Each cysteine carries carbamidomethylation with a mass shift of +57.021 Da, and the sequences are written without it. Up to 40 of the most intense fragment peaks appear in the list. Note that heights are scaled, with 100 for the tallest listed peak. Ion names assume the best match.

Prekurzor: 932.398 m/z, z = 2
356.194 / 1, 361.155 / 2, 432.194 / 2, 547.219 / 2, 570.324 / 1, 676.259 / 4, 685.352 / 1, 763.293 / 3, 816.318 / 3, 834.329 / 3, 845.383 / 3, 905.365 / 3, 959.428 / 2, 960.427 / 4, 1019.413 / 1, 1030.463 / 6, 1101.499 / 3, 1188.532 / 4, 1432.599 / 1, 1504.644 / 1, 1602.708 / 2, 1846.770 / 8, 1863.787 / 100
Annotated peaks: 356.194 [y3], 361.155 [b3], 432.194 [b4], 547.219 [b5], 570.324 [y4], 676.259 [b6], 685.352 [y5], 763.293 [b7], 816.318 [b8-H2O], 834.329 [b8], 845.383 [y6], 905.365 [b9], 959.428 [y7], 1019.413 [b10], 1030.463 [y8], 1101.499 [y9], 1188.532 [y10], 1432.599 [y12], 1602.708 [y14], 1863.787 [parent]
Possible sequences:
* TCVADESAANCDK(+86.04)SLH 90%
Mods: hydroxyisobutyrylation on K13
Calculated monoisotopic mass: 1862.7775 Da
Precursor neutral mass: 1862.781 Da
Specificity: one end was not made by the enzyme
Order not fixed by the main ion series: T1-C2, S14-H16

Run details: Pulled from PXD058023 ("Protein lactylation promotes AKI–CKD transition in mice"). Organism of origin: Mus musculus. Experimental condition: material: kidney. Peptides were generated by digestion with trypsin. For these measurements the instrument was timsTOF Pro. Multiply charged fragments may be listed at their singly charged m/z, since the data were charge-deconvoluted.